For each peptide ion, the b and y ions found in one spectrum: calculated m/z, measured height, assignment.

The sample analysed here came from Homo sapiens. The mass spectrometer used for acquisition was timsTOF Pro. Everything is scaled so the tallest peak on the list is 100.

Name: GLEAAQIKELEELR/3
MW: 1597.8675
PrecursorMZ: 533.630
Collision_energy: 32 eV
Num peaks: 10
288.203 70 y2
458.759 100 y7++
579.330 65 y9++
614.848 81 y10++
650.367 44 y11++
659.372 68 y5
714.888 82 y12++
788.415 64 y6
916.510 92 y7
1029.594 27 y8

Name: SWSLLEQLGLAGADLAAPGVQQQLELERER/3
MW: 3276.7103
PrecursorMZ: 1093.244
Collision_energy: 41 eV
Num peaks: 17
587.319 22 b5
600.820 78 y9++
716.361 14 b6
742.894 63 y12++
791.421 100 y13++
826.939 61 y14++
862.458 59 y15++
919.000 75 y16++
957.504 70 b8
1040.543 41 y19++
1076.061 62 y20++
1127.609 55 b10
1132.603 82 y21++
1161.114 51 y22++
1198.647 40 b11
1217.656 57 y23++
1346.207 36 y25++

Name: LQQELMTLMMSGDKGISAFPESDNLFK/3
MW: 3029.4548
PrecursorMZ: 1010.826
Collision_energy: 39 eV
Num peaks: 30
242.150 58 b2
370.208 52 b3
475.235 73 y8++
499.251 79 b4
584.288 66 y10++
612.335 55 b5
627.804 100 y11++
684.346 50 y12++
723.367 62 y6
743.376 64 b6
776.904 80 y14++
832.396 60 b15++
834.417 68 y15++
852.410 38 y7
862.928 55 y16++
888.938 58 b16++
906.444 51 y17++
932.454 50 b17++
949.463 45 y8
957.507 41 b8
1041.507 74 b19++
1088.548 36 b9
1094.027 63 y20++
1096.531 29 y9
1144.551 56 y21++
1210.071 92 y22++
1254.600 17 y11
1266.613 64 y23++
1331.134 38 y24++
1395.163 48 y25++

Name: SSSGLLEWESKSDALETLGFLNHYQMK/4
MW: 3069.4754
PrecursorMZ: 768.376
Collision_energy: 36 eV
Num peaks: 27
278.153 48 y2
406.212 36 y3
410.692 70 y6++
432.209 33 b5
467.234 53 y7++
540.768 100 y8++
545.293 90 b6
569.275 60 y4
569.279 21 y9++
646.312 69 b12++
676.345 51 y11++
706.334 41 y5
740.866 78 y12++
797.408 84 y13++
820.377 36 y6
860.407 33 b16++
860.415 38 b8
933.461 43 y7
967.473 66 b18++
998.004 52 y17++
1041.520 57 y18++
1080.530 26 y8
1106.041 49 y19++
1137.551 51 y9
1250.635 73 y10
1251.611 36 b23++
1263.602 59 y21++

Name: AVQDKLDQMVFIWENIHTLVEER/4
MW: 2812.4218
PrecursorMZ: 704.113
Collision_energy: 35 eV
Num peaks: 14
449.735 100 b8++
515.255 25 b9++
532.273 26 y4
620.320 19 y10++
713.360 45 y11++
746.404 23 y6
769.902 25 y12++
770.404 24 b7
843.436 52 y13++
883.463 35 y7
898.463 60 b8
1029.503 41 b9
1110.590 15 y9
1128.572 6 b10